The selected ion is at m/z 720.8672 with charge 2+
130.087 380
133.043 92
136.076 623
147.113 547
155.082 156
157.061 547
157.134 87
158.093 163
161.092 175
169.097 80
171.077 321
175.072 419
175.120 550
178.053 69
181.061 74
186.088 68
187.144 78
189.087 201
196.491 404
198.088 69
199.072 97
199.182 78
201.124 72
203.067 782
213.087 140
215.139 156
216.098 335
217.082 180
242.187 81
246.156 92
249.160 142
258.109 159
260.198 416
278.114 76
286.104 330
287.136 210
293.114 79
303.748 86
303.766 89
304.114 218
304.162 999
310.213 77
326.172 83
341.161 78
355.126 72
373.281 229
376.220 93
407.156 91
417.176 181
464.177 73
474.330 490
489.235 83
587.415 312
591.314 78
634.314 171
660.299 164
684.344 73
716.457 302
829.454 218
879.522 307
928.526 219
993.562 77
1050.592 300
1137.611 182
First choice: SDTSGNYEITLLK (confidence 99%)
Cleavages seen: 11 of 12
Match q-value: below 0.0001
Neutral mass: 1439.720 Da
Peaks accounted for:
b(2): 203.067
Y immonium: 136.076
y(1): 147.113
y(4): 474.330
a(2): 175.072
y(2): 260.198
y(1)-NH3: 130.087
b(3)-H2O: 286.104
TS-H2O internal: 171.077
y(5): 587.415
y(7): 879.522
y(6): 716.457
y(9): 1050.592
y(3): 373.281
b(3): 304.114
TS internal: 189.087
y(10): 1137.611
DT internal: 217.082
TS-CO internal: 161.092
IT internal: 215.139
DT-H2O internal: 199.072
NYE internal: 407.156
y(2)-H2O: 242.187
YE internal: 293.114
IT-CO internal: 187.144
y(8): 993.562
NY internal: 278.114
GNYE internal: 464.177

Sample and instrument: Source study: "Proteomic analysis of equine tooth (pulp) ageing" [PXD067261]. Sample from Equus caballus. Sample conditions: material: dental pulp of cheek tooth; extract: guanidine hydrochloride extract. Digestion was done with trypsin. Mass spectrometer used: Q Exactive HF.